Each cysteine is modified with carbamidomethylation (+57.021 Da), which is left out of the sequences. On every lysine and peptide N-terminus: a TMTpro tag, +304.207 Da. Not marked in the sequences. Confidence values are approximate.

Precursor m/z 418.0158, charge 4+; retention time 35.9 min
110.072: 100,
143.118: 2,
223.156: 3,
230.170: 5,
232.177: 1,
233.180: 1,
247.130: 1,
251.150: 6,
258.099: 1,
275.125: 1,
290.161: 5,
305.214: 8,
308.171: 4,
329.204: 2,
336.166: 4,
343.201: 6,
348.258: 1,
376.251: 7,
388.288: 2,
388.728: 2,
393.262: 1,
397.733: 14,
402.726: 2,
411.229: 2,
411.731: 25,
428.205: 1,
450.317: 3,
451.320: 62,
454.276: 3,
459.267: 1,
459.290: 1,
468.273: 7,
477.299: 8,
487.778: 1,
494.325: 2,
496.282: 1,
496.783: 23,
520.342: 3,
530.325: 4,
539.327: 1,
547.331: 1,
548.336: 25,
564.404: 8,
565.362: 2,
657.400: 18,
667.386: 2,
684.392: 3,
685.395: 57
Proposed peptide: ATAHHLGLLK (confidence 99%)
Mass error: +0.5 ppm | Backbone bonds with an ion: 9 of 9 | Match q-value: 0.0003 | Source protein: Developmentally-regulated GTP-binding protein 1 (DRG1, Q9Y295) | Position in protein: 23-32 | Observed mass: 1668.034 Da | Order not shown by the fragments: none
Peak annotations:
110.07,Imm-H
223.16,internal HL-CO
247.13,internal HH-CO
251.15,internal HL
275.13,internal HH
305.21,tag ion
308.17,internal HLG
343.20,b4 2+
348.26,a1
376.25,b1
402.73,b5-H2O 2+
411.73,b5 2+
451.32,y1
459.27,b6-H2O 2+
459.29,b2-H2O
468.27,b6 2+
477.30,b2
487.78,b7-H2O 2+
496.78,b7 2+
520.34,a3
530.33,b3-H2O
548.34,b3
564.40,y2
657.40,a4
667.39,b4-H2O
685.40,b4

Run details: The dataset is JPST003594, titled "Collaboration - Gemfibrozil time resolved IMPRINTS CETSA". Material from Homo sapiens was analysed. PC3 cells treated with gemfibrozil or DMSO, heat-challenged at several temperatures, soluble proteins digested, TMT16 labelled and pooled per temperature, fractionated offline, analysed on a Q Exactive. Recorded for this sample: strain: PC3; fraction: 18. Proteins were cut into peptides with trypsin. Recorded with HCD fragmentation (instrument: Q Exactive).